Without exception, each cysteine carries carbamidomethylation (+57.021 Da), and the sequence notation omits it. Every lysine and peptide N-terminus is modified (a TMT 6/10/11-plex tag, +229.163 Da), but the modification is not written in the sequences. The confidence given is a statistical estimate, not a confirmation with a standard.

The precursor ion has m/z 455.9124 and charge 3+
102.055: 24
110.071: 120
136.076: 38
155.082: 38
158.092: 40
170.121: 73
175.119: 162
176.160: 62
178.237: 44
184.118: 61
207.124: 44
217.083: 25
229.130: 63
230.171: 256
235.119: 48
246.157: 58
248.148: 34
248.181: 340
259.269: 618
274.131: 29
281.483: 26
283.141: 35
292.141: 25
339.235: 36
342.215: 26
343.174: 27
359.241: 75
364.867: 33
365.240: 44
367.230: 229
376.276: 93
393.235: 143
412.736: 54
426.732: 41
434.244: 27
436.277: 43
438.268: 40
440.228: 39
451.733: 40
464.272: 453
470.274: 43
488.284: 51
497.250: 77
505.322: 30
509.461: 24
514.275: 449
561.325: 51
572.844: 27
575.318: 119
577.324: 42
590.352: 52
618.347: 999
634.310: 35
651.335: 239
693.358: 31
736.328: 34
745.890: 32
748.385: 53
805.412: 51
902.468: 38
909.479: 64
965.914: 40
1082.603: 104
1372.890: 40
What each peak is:
y(1)	175.12
y(4)^2+	229.13
y(5)	514.28
y(6)	651.34
y(7)	748.39
y(8)	805.41
y(9)	902.47
y(9)^2+	451.73
b(1)	393.24
b(2)	464.27
b(3)	561.33
b(4)	618.35
b(6)^2+	426.73
b(7)	909.48
y(1)-NH3	158.09
y(3)-NH3	343.17
y(4)-NH3	440.23
y(5)-NH3	497.25
y(6)-NH3	634.31
a(1)	365.24
a(2)	436.28
a(4)	590.35
int. PG	155.08
int. PH-CO	207.12
int. PH	235.12
int. PGQ	283.14
int. GPH	292.14
imm(H)	110.07
imm(Y)	136.08
whole tag	230.17
Top candidate: YAPGPHGPGQR - almost certain
Mods: only the fixed ones
Theoretical neutral mass: 1364.7152 Da
Explained intensity: 59%
Cleavages seen: 8 of 10
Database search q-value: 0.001
From protein: Small ribosomal subunit protein uS4 (rpsD, P21466)
Protein's organism: Bacillus subtilis
Precursor neutral mass: 1364.715 Da
Termini: one end was not made by the enzyme
Order not fixed by the main ion series: P8-Q10

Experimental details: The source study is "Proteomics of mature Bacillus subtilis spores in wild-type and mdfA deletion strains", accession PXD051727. The sample under study is from Bacillus subtilis PY79. The sample: strain: PY79; material: mature spores; extract: high pH reversed-phase peptide fraction; fraction: 8. Digested with trypsin. The peptides were measured on Orbitrap Fusion.